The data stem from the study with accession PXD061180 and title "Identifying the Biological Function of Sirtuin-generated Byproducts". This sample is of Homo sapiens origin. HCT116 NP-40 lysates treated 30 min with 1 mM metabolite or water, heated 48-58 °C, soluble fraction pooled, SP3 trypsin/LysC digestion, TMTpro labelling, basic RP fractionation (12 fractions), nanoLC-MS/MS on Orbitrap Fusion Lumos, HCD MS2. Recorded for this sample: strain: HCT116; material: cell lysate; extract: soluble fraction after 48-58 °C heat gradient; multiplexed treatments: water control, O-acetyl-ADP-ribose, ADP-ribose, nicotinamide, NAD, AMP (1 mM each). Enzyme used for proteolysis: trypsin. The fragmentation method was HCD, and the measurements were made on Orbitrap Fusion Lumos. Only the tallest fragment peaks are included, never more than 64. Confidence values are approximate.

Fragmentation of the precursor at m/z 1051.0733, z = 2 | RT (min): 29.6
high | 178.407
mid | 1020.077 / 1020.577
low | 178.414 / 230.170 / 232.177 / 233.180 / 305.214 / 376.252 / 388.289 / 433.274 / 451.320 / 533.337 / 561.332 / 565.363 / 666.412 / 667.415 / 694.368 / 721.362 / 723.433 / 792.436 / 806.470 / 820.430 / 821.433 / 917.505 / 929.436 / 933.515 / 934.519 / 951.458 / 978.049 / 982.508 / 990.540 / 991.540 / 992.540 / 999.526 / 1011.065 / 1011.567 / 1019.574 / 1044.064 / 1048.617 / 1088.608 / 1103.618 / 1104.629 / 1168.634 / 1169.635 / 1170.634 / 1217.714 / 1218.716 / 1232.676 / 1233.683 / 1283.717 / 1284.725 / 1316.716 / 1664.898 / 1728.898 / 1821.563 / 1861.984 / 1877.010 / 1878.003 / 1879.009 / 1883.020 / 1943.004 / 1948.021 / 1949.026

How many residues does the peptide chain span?
14 residues.

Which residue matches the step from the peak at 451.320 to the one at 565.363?
Observed 114.043, residue mass 114.043, matched to asparagine (N).

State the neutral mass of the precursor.
2100.132 Da, calculated as (m/z − 1.00728) × 2.

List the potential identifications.
(+304.21)-AGQC(+57.02)VIGLQM(+15.99)GTNK(+304.21) - high, 99%

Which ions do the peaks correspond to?
451.320 = y(1), 565.363 = y(2), 666.412 = y(3), 723.433 = y(4), 1168.634 = y(8), 376.252 = b(1), 433.274 = b(2), 561.332 = b(3), 721.362 = b(4), 820.430 = b(5), 933.515 = b(6), 990.540 = b(7), 1103.618 = b(8), 806.470 = y(5)-CH4SO, 1104.629 = y(8)-CH4SO, 1217.714 = y(9)-CH4SO, 533.337 = a(3), 792.436 = a(5), 305.214 = cleaved tag

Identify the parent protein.
Calponin-2 (CNN2, Q99439), residues 161 to 174.